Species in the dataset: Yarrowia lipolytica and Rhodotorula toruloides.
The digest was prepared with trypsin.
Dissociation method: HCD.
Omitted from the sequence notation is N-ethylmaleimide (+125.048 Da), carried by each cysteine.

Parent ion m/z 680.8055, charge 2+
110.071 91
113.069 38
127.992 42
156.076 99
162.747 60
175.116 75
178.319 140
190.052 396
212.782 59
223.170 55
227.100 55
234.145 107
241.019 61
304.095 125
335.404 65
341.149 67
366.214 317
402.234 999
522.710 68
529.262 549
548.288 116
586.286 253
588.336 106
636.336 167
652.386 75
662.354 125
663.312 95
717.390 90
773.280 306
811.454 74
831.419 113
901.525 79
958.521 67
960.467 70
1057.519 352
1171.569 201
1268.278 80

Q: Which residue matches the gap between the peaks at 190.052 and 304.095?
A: Measured gap 114.043 versus residue mass 114.043: a match to asparagine (N).

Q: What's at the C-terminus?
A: K, that is, lysine.

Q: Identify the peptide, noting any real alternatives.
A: [Acetyl]-M[Oxidation]NPENESVPASK
Estimated confidence: 99%

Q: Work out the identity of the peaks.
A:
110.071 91 ?
113.069 38 ?
127.992 42 ?
156.076 99 ?
162.747 60 ?
175.116 75 ?
178.319 140 ?
190.052 396 b1+
212.782 59 ?
223.170 55 ?
227.100 55 ?
234.145 107 y2+
241.019 61 ?
304.095 125 b2+
335.404 65 ?
341.149 67 internal-NPE
366.214 317 ?
402.234 999 y4+
522.710 68 ?
529.262 549 y10++
548.288 116 ?
586.286 253 y11++
588.336 106 y6+
636.336 167 ?
652.386 75 ?
662.354 125 ?
663.312 95 ?
717.390 90 y7+
773.280 306 b6+
811.454 74 ?
831.419 113 y8+
901.525 79 ?
958.521 67 ?
960.467 70 y9+
1057.519 352 y10+
1171.569 201 y11+
1268.278 80 ?

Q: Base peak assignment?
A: The identity of the m/z 402.234 peak is y4+: the last 4 residues (PASK), charge 1+.